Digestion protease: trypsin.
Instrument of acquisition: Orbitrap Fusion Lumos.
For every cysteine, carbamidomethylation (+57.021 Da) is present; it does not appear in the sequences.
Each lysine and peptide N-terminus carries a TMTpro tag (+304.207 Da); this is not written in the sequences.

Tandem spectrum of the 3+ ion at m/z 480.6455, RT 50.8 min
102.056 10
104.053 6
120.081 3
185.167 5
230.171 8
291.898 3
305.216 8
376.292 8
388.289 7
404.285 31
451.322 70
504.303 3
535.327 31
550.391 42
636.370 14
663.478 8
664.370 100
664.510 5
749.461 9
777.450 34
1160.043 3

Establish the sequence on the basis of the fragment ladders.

Converting the precursor at m/z 480.6455 (3+) to neutral mass gives 1438.915 Da.

Take water plus a proton (19.018) as the start and read the y series from the C-terminus:
y1 451.322: +432.304 = K(+304.21)
y2 550.391: +99.069 = V
y3 663.478: +113.087 = L/I
Difference between MH+ and the last y ion: 776.44 = residues left unassigned

The b-ion series, read from the N-terminus, with a start of 1.007 (one proton):
b1 404.285: +403.278 = V with the terminal +304.21
b2 535.327: +131.042 = M
b3 664.370: +129.043 = E
b4 777.450: +113.080 = L/I
Spacing between the final b ion and MH+ minus water: 644.46 = residues left unassigned

VMELLVK matches; calculated mass 1438.908 Da. The mass differences alone cannot distinguish L from I.

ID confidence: 0.99
Peaks accounted for: 664.37 -> b3, 451.32 -> y1, 550.39 -> y2, 777.45 -> b4, 404.29 -> b1, 535.33 -> b2, 636.37 -> a3, 102.06 -> Imm-E, 749.46 -> a4, 376.29 -> a1, 305.22 -> whole tag, 663.48 -> y3, 104.05 -> Imm-M